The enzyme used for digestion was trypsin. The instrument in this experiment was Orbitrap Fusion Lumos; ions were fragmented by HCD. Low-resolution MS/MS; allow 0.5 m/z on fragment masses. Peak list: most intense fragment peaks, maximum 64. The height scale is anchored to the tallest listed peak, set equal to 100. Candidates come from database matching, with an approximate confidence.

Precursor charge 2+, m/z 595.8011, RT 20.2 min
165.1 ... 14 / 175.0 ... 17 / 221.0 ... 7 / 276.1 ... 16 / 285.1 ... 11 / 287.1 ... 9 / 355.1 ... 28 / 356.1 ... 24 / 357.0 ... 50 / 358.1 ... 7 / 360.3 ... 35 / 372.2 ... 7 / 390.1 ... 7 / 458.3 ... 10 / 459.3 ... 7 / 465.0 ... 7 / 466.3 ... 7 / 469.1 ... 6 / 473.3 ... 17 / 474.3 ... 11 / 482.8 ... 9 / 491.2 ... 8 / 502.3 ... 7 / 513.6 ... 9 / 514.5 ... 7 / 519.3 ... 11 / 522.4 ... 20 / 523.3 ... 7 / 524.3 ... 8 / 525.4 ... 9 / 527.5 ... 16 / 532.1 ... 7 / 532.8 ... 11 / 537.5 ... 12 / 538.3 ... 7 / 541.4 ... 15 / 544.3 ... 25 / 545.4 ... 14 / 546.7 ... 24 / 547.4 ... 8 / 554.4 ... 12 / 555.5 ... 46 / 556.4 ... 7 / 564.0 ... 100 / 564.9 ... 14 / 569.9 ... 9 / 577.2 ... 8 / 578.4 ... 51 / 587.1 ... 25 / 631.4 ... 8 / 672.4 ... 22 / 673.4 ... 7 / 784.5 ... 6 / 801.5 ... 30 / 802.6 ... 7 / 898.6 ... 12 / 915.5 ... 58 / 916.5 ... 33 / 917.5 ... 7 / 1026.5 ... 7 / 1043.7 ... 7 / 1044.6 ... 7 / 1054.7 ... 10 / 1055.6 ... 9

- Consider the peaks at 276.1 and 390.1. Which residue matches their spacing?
  The two peaks differ by 114.0; this matches asparagine (N), residue mass 114.0.

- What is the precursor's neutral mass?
  The neutral mass is 1189.588 Da, from (m/z − 1.00728) × 2.

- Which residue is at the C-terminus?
  Arginine (R).

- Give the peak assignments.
  y1 at 175.0; b2 at 276.1; y3 at 360.3; b3-H2O at 372.2; b3 at 390.1; y8^2 at 458.3; y4 at 473.3; a4 at 491.2; b4 at 519.3; y9^2 at 522.4; y5 at 544.3; prec-H2O^2 at 587.1; y6 at 672.4; y6 iso1 at 673.4; y7-NH3 at 784.5; y7 at 801.5; y7 iso1 at 802.6; y8 at 915.5; y8 iso1 at 916.5; y9-NH3 at 1026.5; y9 at 1043.7

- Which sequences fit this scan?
  M[+15.9949]QNEQAIGKR (high)